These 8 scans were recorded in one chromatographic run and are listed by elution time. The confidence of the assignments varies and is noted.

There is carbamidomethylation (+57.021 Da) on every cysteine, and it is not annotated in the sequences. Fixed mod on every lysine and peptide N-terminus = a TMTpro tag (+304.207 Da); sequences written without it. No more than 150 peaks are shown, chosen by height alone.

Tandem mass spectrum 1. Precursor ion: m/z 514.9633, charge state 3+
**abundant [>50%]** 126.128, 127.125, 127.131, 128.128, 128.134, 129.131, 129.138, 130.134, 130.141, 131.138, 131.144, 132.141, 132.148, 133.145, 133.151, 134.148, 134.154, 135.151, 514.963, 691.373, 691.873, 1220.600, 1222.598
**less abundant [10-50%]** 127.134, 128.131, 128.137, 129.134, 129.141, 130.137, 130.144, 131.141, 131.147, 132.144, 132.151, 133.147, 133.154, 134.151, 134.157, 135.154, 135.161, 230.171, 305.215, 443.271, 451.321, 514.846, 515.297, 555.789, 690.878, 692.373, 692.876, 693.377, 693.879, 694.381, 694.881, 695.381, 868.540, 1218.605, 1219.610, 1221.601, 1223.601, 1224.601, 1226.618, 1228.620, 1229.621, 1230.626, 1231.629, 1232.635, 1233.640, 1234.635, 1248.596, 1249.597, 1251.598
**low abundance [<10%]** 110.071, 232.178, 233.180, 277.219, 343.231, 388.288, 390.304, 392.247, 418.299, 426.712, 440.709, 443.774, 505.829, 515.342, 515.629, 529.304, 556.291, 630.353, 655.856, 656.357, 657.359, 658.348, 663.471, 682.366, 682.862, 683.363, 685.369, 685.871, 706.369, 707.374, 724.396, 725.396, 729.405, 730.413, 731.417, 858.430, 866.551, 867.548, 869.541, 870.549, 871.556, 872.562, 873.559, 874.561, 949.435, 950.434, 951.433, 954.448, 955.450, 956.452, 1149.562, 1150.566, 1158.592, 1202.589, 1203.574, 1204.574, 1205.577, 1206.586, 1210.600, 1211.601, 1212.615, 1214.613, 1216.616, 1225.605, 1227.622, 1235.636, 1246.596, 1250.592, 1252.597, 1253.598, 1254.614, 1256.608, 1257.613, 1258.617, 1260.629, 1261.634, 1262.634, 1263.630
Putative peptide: SHEAEVLK plus a sodium ion in place of a proton (+21.982 Da), site not determined, probability 0.40
Matched peaks: [(134.148, "tag reporter"), (132.141, "tag reporter"), (132.148, "tag reporter"), (133.145, "tag reporter"), (131.144, "tag reporter"), (133.151, "tag reporter"), (130.141, "tag reporter"), (134.154, "tag reporter"), (126.128, "tag reporter"), (514.963, "prec(3+)"), (127.131, "tag reporter"), (130.134, "tag reporter"), (131.138, "tag reporter"), (128.134, "tag reporter"), (129.131, "tag reporter"), (128.128, "tag reporter"), (127.125, "tag reporter"), (129.138, "tag reporter"), (135.151, "tag reporter"), (130.144, "tag reporter"), (133.154, "tag reporter"), (132.144, "tag reporter"), (129.141, "tag reporter"), (135.161, "tag reporter"), (132.151, "tag reporter"), (128.137, "tag reporter"), (131.147, "tag reporter"), (134.157, "tag reporter"), (127.134, "tag reporter"), (134.151, "tag reporter"), (515.297, "prec(3+) M+1"), (130.137, "tag reporter"), (133.147, "tag reporter"), (128.131, "tag reporter"), (131.141, "tag reporter"), (129.134, "tag reporter"), (135.154, "tag reporter"), (443.271, "y(5)(2+)"), (451.321, "y(1)"), (305.215, "whole tag"), (658.348, "b(3)"), (440.709, "b(5)(2+)"), (392.247, "b(1)"), (529.304, "b(2)"), (663.471, "y(3)"), (443.774, "y(5)(2+) M+1"), (515.629, "prec(3+) M+2"), (110.071, "imm H"), (630.353, "a(3)")]

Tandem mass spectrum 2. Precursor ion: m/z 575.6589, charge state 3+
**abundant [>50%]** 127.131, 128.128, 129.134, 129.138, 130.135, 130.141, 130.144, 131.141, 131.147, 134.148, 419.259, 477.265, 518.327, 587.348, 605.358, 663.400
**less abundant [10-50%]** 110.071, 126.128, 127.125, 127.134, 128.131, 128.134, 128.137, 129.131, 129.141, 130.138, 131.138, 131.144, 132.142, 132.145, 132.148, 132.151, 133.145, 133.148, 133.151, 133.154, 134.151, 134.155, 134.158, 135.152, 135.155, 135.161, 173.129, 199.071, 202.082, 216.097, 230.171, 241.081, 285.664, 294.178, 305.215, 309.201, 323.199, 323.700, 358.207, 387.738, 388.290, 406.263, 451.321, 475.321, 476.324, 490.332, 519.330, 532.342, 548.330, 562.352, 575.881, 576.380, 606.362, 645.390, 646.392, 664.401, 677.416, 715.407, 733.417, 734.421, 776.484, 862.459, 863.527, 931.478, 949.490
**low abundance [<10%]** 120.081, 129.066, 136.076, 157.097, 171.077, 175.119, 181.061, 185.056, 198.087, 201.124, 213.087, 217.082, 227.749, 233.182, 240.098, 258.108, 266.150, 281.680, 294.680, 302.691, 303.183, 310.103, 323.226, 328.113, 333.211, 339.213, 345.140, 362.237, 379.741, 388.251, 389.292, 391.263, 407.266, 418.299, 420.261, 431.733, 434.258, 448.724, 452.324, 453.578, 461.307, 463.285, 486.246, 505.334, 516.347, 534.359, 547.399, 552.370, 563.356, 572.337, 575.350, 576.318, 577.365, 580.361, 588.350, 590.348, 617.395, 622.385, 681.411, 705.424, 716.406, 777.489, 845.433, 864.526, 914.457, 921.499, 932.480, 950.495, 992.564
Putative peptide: unidentified

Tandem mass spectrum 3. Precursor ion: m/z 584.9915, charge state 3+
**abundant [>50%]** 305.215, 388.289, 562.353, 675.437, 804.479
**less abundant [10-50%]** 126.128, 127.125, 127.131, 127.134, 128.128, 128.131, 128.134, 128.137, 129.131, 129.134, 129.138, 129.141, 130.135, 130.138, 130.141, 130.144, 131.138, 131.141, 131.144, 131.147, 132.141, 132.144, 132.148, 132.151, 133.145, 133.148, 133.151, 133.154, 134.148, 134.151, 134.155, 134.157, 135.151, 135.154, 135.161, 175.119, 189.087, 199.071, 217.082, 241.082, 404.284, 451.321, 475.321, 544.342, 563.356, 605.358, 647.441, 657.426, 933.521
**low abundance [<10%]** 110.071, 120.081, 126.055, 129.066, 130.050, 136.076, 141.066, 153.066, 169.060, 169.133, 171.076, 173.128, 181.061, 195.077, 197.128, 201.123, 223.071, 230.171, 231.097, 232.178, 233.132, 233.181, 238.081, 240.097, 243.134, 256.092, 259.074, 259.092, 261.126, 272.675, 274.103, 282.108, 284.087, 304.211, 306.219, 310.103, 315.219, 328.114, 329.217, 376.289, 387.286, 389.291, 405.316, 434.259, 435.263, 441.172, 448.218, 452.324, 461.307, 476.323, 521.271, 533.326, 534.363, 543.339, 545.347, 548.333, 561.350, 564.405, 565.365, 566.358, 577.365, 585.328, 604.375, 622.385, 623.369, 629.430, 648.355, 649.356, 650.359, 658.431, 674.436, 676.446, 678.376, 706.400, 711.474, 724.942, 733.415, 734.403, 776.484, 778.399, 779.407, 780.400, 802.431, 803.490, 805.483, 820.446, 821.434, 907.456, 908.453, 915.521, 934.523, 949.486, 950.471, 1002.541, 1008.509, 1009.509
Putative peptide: VASLEES[Dehydrated]EGNK, probability 0.70; else VASLEESE[Dehydrated]GNK, probability 0.20
Same sequence; the site is what is uncertain.
Matched peaks (top candidate): [(562.353, "b(3)"), (675.437, "b(4)"), (804.479, "b(5)"), (305.215, "whole tag"), (544.342, "b(3)-H2O"), (451.321, "y(1)"), (404.284, "b(1)"), (475.321, "b(2)"), (130.144, "tag reporter"), (134.148, "tag reporter"), (130.141, "tag reporter"), (131.141, "tag reporter"), (605.358, "y(3)-NH3"), (130.135, "tag reporter"), (132.141, "tag reporter"), (133.145, "tag reporter"), (132.148, "tag reporter"), (129.138, "tag reporter"), (128.128, "tag reporter"), (131.147, "tag reporter"), (130.138, "tag reporter"), (129.141, "tag reporter"), (129.131, "tag reporter"), (133.148, "tag reporter"), (127.131, "tag reporter"), (129.134, "tag reporter"), (126.128, "tag reporter"), (128.137, "tag reporter"), (131.144, "tag reporter"), (133.151, "tag reporter"), (134.151, "tag reporter"), (135.154, "tag reporter"), (132.151, "tag reporter"), (127.134, "tag reporter"), (657.426, "b(4)-H2O"), (135.161, "tag reporter"), (128.131, "tag reporter"), (128.134, "tag reporter"), (132.144, "tag reporter"), (134.157, "tag reporter"), (127.125, "tag reporter"), (133.154, "tag reporter"), (131.138, "tag reporter"), (134.155, "tag reporter"), (135.151, "tag reporter"), (647.441, "a(4)"), (199.071, "internal-ES[Dehydrated]"), (933.521, "b(6)"), (563.356, "b(3) M+1"), (241.082, "internal-EE-H2O"), (376.289, "a(1)"), (565.365, "y(2)"), (310.103, "internal-EES[Dehydrated]-H2O"), (805.483, "b(5) M+1"), (734.403, "y(4)-NH3"), (534.363, "a(3)"), (259.092, "internal-EE"), (776.484, "a(5)"), (622.385, "y(3)"), (733.415, "y(4)-H2O"), (1002.541, "b(7)"), (171.076, "internal-ES[Dehydrated]-CO"), (181.061, "internal-ES[Dehydrated]-H2O"), (604.375, "y(3)-H2O"), (243.134, "internal-LE"), (328.114, "internal-EES[Dehydrated]"), (548.333, "y(2)-NH3"), (452.324, "y(1) M+1"), (545.347, "b(3)-H2O M+1"), (476.323, "b(2) M+1"), (173.128, "internal-SL-CO"), (820.446, "y(5)"), (658.431, "b(4)-H2O M+1"), (238.081, "internal-S[Dehydrated]EG-H2O"), (231.097, "internal-EE-CO"), (306.219, "whole tag M+1"), (201.123, "internal-SL"), (256.092, "internal-S[Dehydrated]EG"), (802.431, "y(5)-H2O"), (934.523, "b(6) M+1"), (915.521, "b(6)-H2O"), (949.486, "y(6)")]

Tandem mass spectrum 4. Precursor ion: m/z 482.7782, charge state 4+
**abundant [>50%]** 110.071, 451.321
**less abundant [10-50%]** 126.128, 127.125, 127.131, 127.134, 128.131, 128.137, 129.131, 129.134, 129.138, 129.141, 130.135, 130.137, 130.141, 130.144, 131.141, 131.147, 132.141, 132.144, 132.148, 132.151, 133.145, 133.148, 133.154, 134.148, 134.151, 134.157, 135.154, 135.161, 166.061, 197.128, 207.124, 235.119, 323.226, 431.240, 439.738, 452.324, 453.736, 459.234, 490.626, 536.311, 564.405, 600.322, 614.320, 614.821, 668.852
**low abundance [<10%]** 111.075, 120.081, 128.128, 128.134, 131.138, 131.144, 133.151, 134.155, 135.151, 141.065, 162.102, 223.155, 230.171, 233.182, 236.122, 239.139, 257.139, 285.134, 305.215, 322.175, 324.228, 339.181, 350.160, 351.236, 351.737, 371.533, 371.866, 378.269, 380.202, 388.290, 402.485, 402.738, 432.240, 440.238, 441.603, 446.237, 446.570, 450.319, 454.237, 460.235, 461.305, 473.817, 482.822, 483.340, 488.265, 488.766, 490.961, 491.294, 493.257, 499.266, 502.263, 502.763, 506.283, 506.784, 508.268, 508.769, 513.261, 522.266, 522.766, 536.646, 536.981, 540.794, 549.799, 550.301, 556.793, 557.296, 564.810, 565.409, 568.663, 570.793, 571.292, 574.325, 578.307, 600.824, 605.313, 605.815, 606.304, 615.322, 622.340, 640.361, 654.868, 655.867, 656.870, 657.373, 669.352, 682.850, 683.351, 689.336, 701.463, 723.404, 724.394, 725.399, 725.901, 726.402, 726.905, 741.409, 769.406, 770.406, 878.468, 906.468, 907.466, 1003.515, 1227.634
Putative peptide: Q[Ammonia-loss]LPHFTSEHIK, probability 0.30
Matched peaks: [(110.071, "imm H"), (451.321, "y(1)"), (564.405, "y(2)"), (614.320, "b(8)(2+)"), (131.141, "tag reporter"), (130.144, "tag reporter"), (129.141, "tag reporter"), (128.137, "tag reporter"), (131.147, "tag reporter"), (130.137, "tag reporter"), (129.134, "tag reporter"), (127.134, "tag reporter"), (133.148, "tag reporter"), (132.144, "tag reporter"), (132.151, "tag reporter"), (134.148, "tag reporter"), (133.154, "tag reporter"), (128.131, "tag reporter"), (135.161, "tag reporter"), (134.151, "tag reporter"), (130.141, "tag reporter"), (135.154, "tag reporter"), (127.125, "tag reporter"), (129.138, "tag reporter"), (132.141, "tag reporter"), (614.821, "b(8)(2+) M+1"), (133.145, "tag reporter"), (134.157, "tag reporter"), (127.131, "tag reporter"), (129.131, "tag reporter"), (126.128, "tag reporter"), (130.135, "tag reporter"), (132.148, "tag reporter"), (452.324, "y(1) M+1"), (131.144, "tag reporter"), (128.134, "tag reporter"), (135.151, "tag reporter"), (305.215, "whole tag"), (128.128, "tag reporter"), (133.151, "tag reporter"), (134.155, "tag reporter"), (131.138, "tag reporter"), (351.236, "y(3)(2+)"), (565.409, "y(2) M+1"), (682.850, "b(9)(2+)"), (506.283, "b(6)(2+)"), (549.799, "b(7)(2+)"), (701.463, "y(3)"), (605.313, "b(8)-H2O(2+)"), (111.075, "imm H M+1"), (1227.634, "b(8)"), (683.351, "b(9)(2+) M+1"), (605.815, "b(8)-H2O(2+) M+1"), (540.794, "b(7)-H2O(2+)"), (615.322, "b(8)(2+) M+2"), (574.325, "y(7)-H2O(2+)"), (550.301, "b(7)(2+) M+1"), (120.081, "imm F"), (351.737, "y(3)(2+) M+1"), (506.784, "b(6)(2+) M+1")]

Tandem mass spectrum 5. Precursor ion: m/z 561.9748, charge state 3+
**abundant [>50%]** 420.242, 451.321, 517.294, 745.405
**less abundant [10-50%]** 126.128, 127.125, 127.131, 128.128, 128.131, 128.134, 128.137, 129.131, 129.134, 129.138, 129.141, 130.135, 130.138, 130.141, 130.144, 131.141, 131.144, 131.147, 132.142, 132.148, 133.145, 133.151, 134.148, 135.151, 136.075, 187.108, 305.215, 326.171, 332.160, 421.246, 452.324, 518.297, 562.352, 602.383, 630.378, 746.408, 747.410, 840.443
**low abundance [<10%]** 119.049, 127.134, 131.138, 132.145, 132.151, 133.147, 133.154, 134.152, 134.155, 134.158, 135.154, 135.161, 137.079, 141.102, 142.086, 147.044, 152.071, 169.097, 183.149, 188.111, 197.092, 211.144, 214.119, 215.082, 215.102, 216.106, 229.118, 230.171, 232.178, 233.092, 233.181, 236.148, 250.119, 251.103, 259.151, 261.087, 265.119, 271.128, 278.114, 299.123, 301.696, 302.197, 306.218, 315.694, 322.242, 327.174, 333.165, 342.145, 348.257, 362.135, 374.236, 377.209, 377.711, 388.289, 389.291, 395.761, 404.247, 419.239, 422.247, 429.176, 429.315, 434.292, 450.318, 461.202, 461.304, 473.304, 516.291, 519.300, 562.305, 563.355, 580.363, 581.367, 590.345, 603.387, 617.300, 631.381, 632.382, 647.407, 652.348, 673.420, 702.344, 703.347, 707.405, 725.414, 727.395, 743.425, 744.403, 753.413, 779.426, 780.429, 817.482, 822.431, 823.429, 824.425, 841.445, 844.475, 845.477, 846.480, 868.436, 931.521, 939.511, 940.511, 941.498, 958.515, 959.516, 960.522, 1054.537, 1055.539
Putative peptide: DPIDVN[Ammonia-loss]YEK, probability 0.75
Matched peaks: [(420.242, "b(1)"), (745.405, "b(4)"), (451.321, "y(1)"), (517.294, "b(2)"), (746.408, "b(4) M+1"), (136.075, "imm Y"), (562.352, "y(2)-H2O"), (130.141, "tag reporter"), (128.134, "tag reporter"), (187.108, "internal-DV-CO"), (130.135, "tag reporter"), (127.131, "tag reporter"), (129.138, "tag reporter"), (129.131, "tag reporter"), (630.378, "b(3)"), (127.125, "tag reporter"), (128.128, "tag reporter"), (421.246, "b(1) M+1"), (126.128, "tag reporter"), (518.297, "b(2) M+1"), (130.144, "tag reporter"), (131.147, "tag reporter"), (129.141, "tag reporter"), (135.151, "tag reporter"), (305.215, "whole tag"), (326.171, "internal-PID"), (840.443, "y(4)"), (602.383, "a(3)"), (131.141, "tag reporter"), (133.145, "tag reporter"), (452.324, "y(1) M+1"), (134.148, "tag reporter"), (132.142, "tag reporter"), (128.137, "tag reporter"), (132.148, "tag reporter"), (131.144, "tag reporter"), (133.151, "tag reporter"), (128.131, "tag reporter"), (129.134, "tag reporter"), (130.138, "tag reporter"), (747.410, "b(4) M+2"), (127.134, "tag reporter"), (131.138, "tag reporter"), (134.155, "tag reporter"), (631.381, "b(3) M+1"), (132.145, "tag reporter"), (215.102, "internal-DV"), (132.151, "tag reporter"), (137.079, "imm Y M+1"), (183.149, "internal-PI-CO"), (133.154, "tag reporter"), (133.147, "tag reporter"), (580.363, "y(2)"), (135.154, "tag reporter"), (134.152, "tag reporter"), (135.161, "tag reporter"), (134.158, "tag reporter"), (261.087, "internal-N[Ammonia-loss]Y"), (841.445, "y(4) M+1"), (603.387, "a(3) M+1"), (822.431, "y(4)-H2O"), (1054.537, "y(6)"), (327.174, "internal-PID M+1"), (844.475, "b(5)"), (823.429, "y(4)-H2O M+1"), (233.092, "internal-N[Ammonia-loss]Y-CO"), (939.511, "y(5)"), (188.111, "internal-DV-CO M+1"), (563.355, "y(2)-H2O M+1"), (169.097, "internal-VN[Ammonia-loss]-CO"), (422.247, "b(1) M+2"), (519.300, "b(2) M+2"), (211.144, "internal-PI"), (940.511, "y(5) M+1"), (1055.539, "y(6) M+1"), (581.367, "y(2) M+1"), (632.382, "b(3) M+2"), (941.498, "b(6)"), (306.218, "whole tag M+1"), (743.425, "y(3)"), (725.414, "y(3)-H2O"), (197.092, "internal-VN[Ammonia-loss]"), (216.106, "internal-DV M+1"), (434.292, "y(1)-NH3"), (727.395, "b(4)-H2O"), (824.425, "y(4)-H2O M+2"), (229.118, "internal-ID")]

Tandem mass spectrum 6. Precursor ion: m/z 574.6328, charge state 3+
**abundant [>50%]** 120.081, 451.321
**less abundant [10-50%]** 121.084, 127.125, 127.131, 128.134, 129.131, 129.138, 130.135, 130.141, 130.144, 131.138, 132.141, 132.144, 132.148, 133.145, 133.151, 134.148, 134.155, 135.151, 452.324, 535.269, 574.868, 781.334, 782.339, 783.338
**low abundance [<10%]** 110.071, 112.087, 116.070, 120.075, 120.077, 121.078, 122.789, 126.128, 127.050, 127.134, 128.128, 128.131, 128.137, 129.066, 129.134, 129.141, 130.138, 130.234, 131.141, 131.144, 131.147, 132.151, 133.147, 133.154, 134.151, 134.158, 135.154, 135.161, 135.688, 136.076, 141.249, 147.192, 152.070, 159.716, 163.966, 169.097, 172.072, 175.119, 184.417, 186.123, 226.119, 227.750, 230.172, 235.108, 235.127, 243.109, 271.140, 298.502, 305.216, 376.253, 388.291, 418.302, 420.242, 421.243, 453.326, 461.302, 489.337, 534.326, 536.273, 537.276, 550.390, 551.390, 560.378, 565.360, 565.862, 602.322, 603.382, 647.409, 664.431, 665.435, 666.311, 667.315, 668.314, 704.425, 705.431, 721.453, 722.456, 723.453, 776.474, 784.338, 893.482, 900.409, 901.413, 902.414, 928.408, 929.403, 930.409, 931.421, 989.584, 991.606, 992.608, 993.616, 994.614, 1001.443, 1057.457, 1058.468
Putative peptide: DDMDFAGNVK with an M+2 precursor, probability 0.90
Matched peaks: [(120.081, "imm F"), (451.321, "y(1)"), (782.339, "b(4) M+1"), (783.338, "b(4) M+2"), (781.334, "b(4)"), (121.084, "imm F M+1"), (535.269, "b(2)"), (452.324, "y(1) M+1"), (127.125, "tag reporter"), (134.148, "tag reporter"), (133.145, "tag reporter"), (129.131, "tag reporter"), (132.141, "tag reporter"), (130.135, "tag reporter"), (135.151, "tag reporter"), (130.141, "tag reporter"), (132.148, "tag reporter"), (128.134, "tag reporter"), (127.131, "tag reporter"), (133.151, "tag reporter"), (130.144, "tag reporter"), (129.138, "tag reporter"), (134.155, "tag reporter"), (131.138, "tag reporter"), (132.144, "tag reporter"), (128.137, "tag reporter"), (128.128, "tag reporter"), (131.141, "tag reporter"), (536.273, "b(2) M+1"), (133.147, "tag reporter"), (131.144, "tag reporter"), (126.128, "tag reporter"), (130.138, "tag reporter"), (127.134, "tag reporter"), (550.390, "y(2)"), (129.141, "tag reporter"), (128.131, "tag reporter"), (305.216, "whole tag"), (784.338, "b(4) M+3"), (135.161, "tag reporter"), (132.151, "tag reporter"), (129.134, "tag reporter"), (131.147, "tag reporter"), (704.425, "y(4)-NH3"), (172.072, "internal-GN"), (929.403, "b(5) M+1"), (134.158, "tag reporter"), (134.151, "tag reporter"), (930.409, "b(5) M+2"), (928.408, "b(5)"), (133.154, "tag reporter"), (551.390, "y(2) M+1"), (721.453, "y(4)"), (135.154, "tag reporter"), (666.311, "b(3)"), (420.242, "b(1)"), (667.315, "b(3) M+1"), (453.326, "y(1) M+2"), (705.431, "y(4)-NH3 M+1"), (722.456, "y(4) M+1"), (664.431, "y(3)"), (902.414, "a(5) M+2"), (243.109, "internal-AGN"), (129.066, "internal-AG"), (537.276, "b(2) M+2"), (668.314, "b(3) M+2"), (901.413, "a(5) M+1"), (665.435, "y(3) M+1"), (723.453, "y(4) M+2"), (421.243, "b(1) M+1"), (647.409, "y(3)-NH3"), (900.409, "a(5)"), (271.140, "internal-GNV")]

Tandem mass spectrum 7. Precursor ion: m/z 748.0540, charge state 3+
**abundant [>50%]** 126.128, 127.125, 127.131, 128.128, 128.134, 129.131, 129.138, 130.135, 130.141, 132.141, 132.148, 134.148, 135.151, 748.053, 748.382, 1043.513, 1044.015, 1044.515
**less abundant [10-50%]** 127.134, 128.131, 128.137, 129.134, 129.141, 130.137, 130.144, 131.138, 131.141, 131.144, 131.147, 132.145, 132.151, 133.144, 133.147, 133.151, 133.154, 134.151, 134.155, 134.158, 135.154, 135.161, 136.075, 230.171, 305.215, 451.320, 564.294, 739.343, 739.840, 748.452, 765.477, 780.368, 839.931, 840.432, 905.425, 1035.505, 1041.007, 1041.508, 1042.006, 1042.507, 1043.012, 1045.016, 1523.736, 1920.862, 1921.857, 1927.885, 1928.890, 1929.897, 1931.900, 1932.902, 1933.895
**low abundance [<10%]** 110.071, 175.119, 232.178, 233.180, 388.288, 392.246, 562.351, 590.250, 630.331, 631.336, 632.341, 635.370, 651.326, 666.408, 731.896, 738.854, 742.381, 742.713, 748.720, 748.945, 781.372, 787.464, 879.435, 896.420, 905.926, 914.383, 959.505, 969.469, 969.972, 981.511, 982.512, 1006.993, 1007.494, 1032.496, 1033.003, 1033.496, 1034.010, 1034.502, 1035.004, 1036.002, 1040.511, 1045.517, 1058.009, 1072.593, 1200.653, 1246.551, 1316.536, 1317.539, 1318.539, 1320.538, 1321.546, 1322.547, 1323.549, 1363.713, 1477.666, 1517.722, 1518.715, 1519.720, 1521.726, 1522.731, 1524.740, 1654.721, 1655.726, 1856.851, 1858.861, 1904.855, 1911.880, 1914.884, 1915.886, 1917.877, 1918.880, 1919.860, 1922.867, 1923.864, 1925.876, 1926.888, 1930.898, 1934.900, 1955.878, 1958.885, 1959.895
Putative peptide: SGDSEVYQLGDVSQK and a sodium ion in place of a proton (+21.982 Da), position not fixed by the fragments, probability 0.90
Matched peaks: [(130.141, "tag reporter"), (128.134, "tag reporter"), (127.131, "tag reporter"), (129.131, "tag reporter"), (129.138, "tag reporter"), (130.135, "tag reporter"), (128.128, "tag reporter"), (127.125, "tag reporter"), (748.053, "prec(3+)"), (748.382, "prec(3+) M+1"), (134.148, "tag reporter"), (126.128, "tag reporter"), (132.148, "tag reporter"), (132.141, "tag reporter"), (135.151, "tag reporter"), (133.144, "tag reporter"), (131.144, "tag reporter"), (133.151, "tag reporter"), (129.141, "tag reporter"), (130.144, "tag reporter"), (131.147, "tag reporter"), (134.155, "tag reporter"), (131.141, "tag reporter"), (129.134, "tag reporter"), (128.131, "tag reporter"), (130.137, "tag reporter"), (128.137, "tag reporter"), (131.138, "tag reporter"), (127.134, "tag reporter"), (132.151, "tag reporter"), (133.147, "tag reporter"), (135.161, "tag reporter"), (133.154, "tag reporter"), (132.145, "tag reporter"), (135.154, "tag reporter"), (134.151, "tag reporter"), (451.320, "y(1)"), (564.294, "b(3)"), (134.158, "tag reporter"), (780.368, "b(5)"), (136.075, "imm Y"), (839.931, "y(12)(2+)"), (305.215, "whole tag"), (840.432, "y(12)(2+) M+1"), (765.477, "y(4)"), (959.505, "y(6)"), (879.435, "b(6)"), (748.720, "prec(3+) M+2"), (1363.713, "y(9)"), (1072.593, "y(7)"), (392.246, "b(1)"), (666.408, "y(3)"), (1477.666, "b(11)"), (731.896, "y(10)(2+)"), (1200.653, "y(8)"), (562.351, "y(2)-NH3"), (742.381, "prec-NH3(3+)"), (742.713, "prec-NH3(3+) M+1"), (781.372, "b(5) M+1"), (651.326, "b(4)")]

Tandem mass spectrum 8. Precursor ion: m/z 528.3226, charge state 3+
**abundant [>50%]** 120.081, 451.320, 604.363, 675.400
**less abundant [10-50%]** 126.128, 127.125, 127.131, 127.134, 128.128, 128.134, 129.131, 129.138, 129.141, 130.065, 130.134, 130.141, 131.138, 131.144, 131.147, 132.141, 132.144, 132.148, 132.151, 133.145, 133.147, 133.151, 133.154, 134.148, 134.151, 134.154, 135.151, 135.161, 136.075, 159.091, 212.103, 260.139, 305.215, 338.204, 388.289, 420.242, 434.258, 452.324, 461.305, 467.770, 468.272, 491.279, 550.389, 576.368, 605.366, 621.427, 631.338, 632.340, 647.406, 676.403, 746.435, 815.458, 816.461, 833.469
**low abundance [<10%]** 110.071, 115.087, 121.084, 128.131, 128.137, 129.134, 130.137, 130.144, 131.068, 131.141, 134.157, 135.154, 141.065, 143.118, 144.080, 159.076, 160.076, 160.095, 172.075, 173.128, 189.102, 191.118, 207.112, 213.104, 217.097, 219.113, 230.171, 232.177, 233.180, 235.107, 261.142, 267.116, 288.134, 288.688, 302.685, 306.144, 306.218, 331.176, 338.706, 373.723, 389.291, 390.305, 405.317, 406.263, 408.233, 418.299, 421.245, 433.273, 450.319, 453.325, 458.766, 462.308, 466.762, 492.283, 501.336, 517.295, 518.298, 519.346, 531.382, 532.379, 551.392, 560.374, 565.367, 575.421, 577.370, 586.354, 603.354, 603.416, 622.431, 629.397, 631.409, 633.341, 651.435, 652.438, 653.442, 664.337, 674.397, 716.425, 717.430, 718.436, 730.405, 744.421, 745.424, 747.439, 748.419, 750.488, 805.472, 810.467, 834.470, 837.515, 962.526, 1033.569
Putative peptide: no peptide assigned

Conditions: Organism of origin: Homo sapiens. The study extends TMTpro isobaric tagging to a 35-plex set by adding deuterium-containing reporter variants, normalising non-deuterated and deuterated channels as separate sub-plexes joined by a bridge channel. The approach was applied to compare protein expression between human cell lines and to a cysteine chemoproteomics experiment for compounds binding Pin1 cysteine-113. Recorded for this sample: material: cells. Digested with trypsin. How were the ions fragmented? By HCD.